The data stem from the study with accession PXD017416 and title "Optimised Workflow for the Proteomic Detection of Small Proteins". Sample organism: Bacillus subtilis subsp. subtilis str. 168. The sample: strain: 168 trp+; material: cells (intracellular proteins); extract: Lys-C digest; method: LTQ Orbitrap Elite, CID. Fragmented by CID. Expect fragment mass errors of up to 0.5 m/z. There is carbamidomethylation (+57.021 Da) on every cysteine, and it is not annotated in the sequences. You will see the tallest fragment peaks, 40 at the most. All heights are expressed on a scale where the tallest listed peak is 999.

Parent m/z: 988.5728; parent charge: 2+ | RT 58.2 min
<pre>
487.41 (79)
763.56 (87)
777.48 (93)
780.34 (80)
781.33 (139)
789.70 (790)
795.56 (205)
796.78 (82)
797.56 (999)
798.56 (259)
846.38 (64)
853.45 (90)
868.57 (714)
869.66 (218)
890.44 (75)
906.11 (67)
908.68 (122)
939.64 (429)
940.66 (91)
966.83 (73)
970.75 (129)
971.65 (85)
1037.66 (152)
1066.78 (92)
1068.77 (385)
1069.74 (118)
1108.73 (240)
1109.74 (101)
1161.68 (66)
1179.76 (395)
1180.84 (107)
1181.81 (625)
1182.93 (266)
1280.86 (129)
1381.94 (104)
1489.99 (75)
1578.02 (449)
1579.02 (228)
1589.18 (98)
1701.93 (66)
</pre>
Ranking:
  GDLIPVTVIEAAPNVVLQK (99%)
Modified residues: none; Calculated mass: 1975.1354 Da; Precursor mass error: -2.2 ppm; Matched intensity: 87%; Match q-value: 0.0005; Taxon: Bacillus subtilis; Residues the ladder does not order: G1-L3, P5-V6, P13-V15, V16-L17, Q18-K19
Identified fragments: y4 487.41 | y7 797.56 | y8 868.57 | y9 939.64 | y10 1068.77 | y11 1181.81 | y12 1280.86 | y13 1381.94 | y15 1578.02 | y15^2 789.70 | y16^2 846.38 | b8 795.56 | b9 908.68 | b10 1037.66 | b11 1108.73 | b12 1179.76 | b15 1489.99 | b17 1701.93 | b8-18 777.48 | b12-18 1161.68 | y7+i 798.56 | y8+i 869.66 | y9+i 940.66 | y10+i 1069.74 | b11+i 1109.74 | b12+i 1180.84 | y11+i 1182.93 | y15+i 1579.02